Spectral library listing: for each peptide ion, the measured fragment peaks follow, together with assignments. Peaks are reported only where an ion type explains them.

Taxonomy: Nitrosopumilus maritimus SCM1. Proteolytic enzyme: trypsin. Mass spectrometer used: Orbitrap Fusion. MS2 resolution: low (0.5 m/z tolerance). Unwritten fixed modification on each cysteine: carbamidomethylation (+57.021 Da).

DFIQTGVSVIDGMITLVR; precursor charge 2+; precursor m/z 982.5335
175.1 = 17 y1
235.2 = 19 a2
263.1 = 34 b2
359.2 = 14 b3-NH3
376.2 = 13 b3
387.3 = 13 y3
486.3 = 14 b4-H2O
488.4 = 16 y4
601.4 = 20 y5
605.3 = 16 b5
789.5 = 21 y7
904.5 = 37 y8
924.8 = 38 y17^2
929.4 = 28 b9-H2O
973.6 = 13 parent-H2O^2
1017.6 = 67 y9
1018.6 = 22 y9 13C
1116.7 = 25 y10
1117.6 = 16 y10 13C
1203.7 = 100 y11
1204.7 = 32 y11 13C
1302.8 = 22 y12
1359.8 = 52 y13
1360.8 = 18 y13 13C
1460.9 = 52 y14
1461.9 = 19 y14 13C
How sure: 0.99

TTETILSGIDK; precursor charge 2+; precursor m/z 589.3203
129.1 = 54 y1-H2O
147.1 = 22 y1
175.1 = 45 a2
185.1 = 100 b2-H2O
203.1 = 38 b2
262.2 = 25 y2
314.1 = 23 b3-H2O
332.2 = 15 b3
373.2 = 12 y7^2
415.2 = 19 b4-H2O
432.3 = 14 y4
519.3 = 42 y5
528.3 = 17 b5-H2O
546.3 = 23 b5
632.5 = 67 y6
633.4 = 14 y6 13C
745.4 = 40 y7
846.6 = 66 y8
847.5 = 46 y8 13C
975.6 = 62 y9
976.7 = 38 y9 13C
How sure: 0.99

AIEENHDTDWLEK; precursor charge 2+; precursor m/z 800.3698
147.1 = 100 y1
157.1 = 67 a2
159.1 = 45 immonium W
185.1 = 52 b2
276.2 = 73 y2
425.2 = 48 b4-H2O
575.4 = 81 y4
708.4 = 82 y11^2
906.5 = 63 y7
1025.5 = 79 b9
1043.6 = 66 y8
1157.6 = 40 y9
1211.5 = 44 b10
1324.6 = 57 b11
How sure: 0.99

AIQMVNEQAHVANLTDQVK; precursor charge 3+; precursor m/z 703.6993
147.1 = 15 y1
157.1 = 100 a2
167.1 = 10 b2-H2O
185.1 = 38 b2
246.2 = 11 y2
313.2 = 58 b3
374.3 = 14 y3
444.3 = 15 b4
489.3 = 14 y4
562.9 = 9 y10^2
590.3 = 18 y5
662.4 = 11 y12^2
726.9 = 16 y13^2
783.9 = 42 y14^2
817.6 = 18 y7
818.5 = 8 y7 13C
833.5 = 60 y15^2
888.6 = 54 y8
889.4 = 19 y8 13C
898.9 = 52 y16^2
954.1 = 9 y17-H2O^2
963.0 = 40 y17^2
987.6 = 22 y9
1124.7 = 30 y10
1125.6 = 12 y10 13C
1195.6 = 17 y11
1196.8 = 9 y11 13C
How sure: 0.99

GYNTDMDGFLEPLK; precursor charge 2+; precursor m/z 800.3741
129.1 = 18 y1-H2O
136.1 = 33 immonium Y
147.1 = 19 y1
193.1 = 67 a2
221.1 = 27 b2
243.1 = 23 y2-NH3
335.2 = 13 b3
357.2 = 100 y3
358.3 = 34 y3 13C
486.3 = 23 y4
803.5 = 15 y7
918.5 = 24 y8
1049.6 = 20 y9
1265.6 = 13 y11
How sure: 0.99

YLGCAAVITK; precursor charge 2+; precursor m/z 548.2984
147.1 = 6 y1
248.2 = 9 y2
249.2 = 95 a2
277.1 = 17 b2
361.3 = 11 y3
460.3 = 13 y4
531.4 = 7 y5
602.5 = 13 y6
603.5 = 5 y6 13C
762.4 = 10 y7
763.3 = 4 y7 13C
819.5 = 100 y8
820.5 = 45 y8 13C
932.6 = 15 y9
How sure: 0.99